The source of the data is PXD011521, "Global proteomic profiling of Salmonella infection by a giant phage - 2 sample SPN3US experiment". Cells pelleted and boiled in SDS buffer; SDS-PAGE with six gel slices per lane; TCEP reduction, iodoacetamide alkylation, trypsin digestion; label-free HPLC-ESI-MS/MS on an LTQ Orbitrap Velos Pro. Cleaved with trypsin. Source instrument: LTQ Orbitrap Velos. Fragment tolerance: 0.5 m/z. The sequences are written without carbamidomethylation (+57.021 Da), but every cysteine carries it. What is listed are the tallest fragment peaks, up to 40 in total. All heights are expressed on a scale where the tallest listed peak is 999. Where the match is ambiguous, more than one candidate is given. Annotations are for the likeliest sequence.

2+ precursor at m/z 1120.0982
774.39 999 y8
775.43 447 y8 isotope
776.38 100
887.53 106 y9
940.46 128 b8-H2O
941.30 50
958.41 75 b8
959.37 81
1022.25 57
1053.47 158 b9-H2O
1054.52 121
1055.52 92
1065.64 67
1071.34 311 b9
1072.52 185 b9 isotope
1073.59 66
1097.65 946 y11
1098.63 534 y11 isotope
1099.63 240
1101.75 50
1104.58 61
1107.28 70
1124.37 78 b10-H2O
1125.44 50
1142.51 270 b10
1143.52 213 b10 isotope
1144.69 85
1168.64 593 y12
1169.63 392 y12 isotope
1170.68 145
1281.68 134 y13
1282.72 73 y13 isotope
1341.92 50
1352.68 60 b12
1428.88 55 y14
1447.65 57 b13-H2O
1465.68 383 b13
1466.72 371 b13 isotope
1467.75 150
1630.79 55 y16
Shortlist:
* SFFQVSDFIAPLIPFGLGAGR | probable, 90%
Elemental formula: C108H159N25O27 | Calculated monoisotopic mass: 2238.1837 Da | Matched intensity: 81% | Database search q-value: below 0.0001 | Neutral mass: 2238.182 Da | Order not fixed by the main ion series: S1-V5, S6-D7, P11-L12, P14-R21